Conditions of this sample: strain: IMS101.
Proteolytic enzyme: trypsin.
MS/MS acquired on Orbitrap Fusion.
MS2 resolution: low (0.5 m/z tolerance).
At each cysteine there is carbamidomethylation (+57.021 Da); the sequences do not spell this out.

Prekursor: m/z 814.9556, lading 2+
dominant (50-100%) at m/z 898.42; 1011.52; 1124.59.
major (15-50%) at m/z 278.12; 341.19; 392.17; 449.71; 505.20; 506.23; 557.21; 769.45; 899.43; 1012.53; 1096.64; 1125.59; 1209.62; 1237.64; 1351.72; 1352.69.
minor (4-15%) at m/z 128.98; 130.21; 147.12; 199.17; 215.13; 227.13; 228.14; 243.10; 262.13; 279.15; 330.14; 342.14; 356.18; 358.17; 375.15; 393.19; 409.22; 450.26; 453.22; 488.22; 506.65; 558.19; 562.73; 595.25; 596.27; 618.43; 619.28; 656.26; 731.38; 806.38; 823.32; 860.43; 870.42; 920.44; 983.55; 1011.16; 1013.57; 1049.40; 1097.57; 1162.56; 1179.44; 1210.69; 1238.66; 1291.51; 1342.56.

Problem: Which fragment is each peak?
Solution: y1 +K = 147.12, y2 +M = 278.12, y3 +N = 392.17, y4 +L = 505.20, y5 +L = 618.43, y6 +I = 731.38, y7 +E = 860.43, b5 = 557.21, b6 +V = 656.26, b7 +L = 769.45, b8 +E = 898.42, b8++ = 449.71, b9 +I = 1011.52, b10 +L = 1124.59, b11 +L = 1237.64, b12 +N = 1351.72, y3-NH3 = 375.15, y4-NH3 = 488.22, a8 = 870.42, a9 = 983.55, a10 = 1096.64, a2 or y1-H2O = 128.98, y3 M+1 = 393.19, b5 M+1 = 558.19, y5 M+1 = 619.28, b8 M+1 = 899.43, b9 M+1 = 1012.53, b10 M+1 = 1125.59, b11 M+1 = 1238.66, b12 M+1 = 1352.69

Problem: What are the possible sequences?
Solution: GVREDVLEILLNMK
Confidence: confident, 99%